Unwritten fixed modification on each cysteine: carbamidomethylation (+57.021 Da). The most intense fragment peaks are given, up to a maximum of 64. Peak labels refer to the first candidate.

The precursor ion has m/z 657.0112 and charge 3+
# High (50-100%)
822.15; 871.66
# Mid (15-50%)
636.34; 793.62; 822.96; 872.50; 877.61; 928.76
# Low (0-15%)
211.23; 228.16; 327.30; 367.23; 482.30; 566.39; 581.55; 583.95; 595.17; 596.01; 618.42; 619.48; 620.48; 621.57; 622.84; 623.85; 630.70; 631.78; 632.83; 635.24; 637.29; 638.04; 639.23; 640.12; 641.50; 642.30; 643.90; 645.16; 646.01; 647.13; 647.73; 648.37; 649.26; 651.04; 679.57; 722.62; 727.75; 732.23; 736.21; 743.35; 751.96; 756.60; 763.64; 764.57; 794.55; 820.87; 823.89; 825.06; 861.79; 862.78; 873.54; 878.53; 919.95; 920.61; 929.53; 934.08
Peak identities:
mz,ion
228.16,b2
327.30,b3
566.39,y10^2
622.84,y11^2
679.57,y12^2
736.21,y13^2
793.62,y14^2
822.15,y15^2
871.66,y16^2
928.76,y17^2
Putative peptide: LNVGDLLIVAIDHSCAMK
Probability correct: 99%
Mods: only the fixed ones | Chemical formula: C85H145N23O26S2 | Monoisotopic mass: 1968.0173 Da | Error: -2.8 ppm | Matched intensity: 50% | Bond coverage: 8 of 17 | Measured neutral mass: 1968.012 Da | Order not fixed by the main ion series: V9-K18

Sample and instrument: Sample origin: Eubacterium limosum. The sample: strain: ATCC 8486; material: cells; medium: defined medium with 50 mM proline betaine; treatment: growth substrate proline betaine. Digest: trypsin. Spectra from Orbitrap Fusion. Fragment tolerance: 0.5 m/z.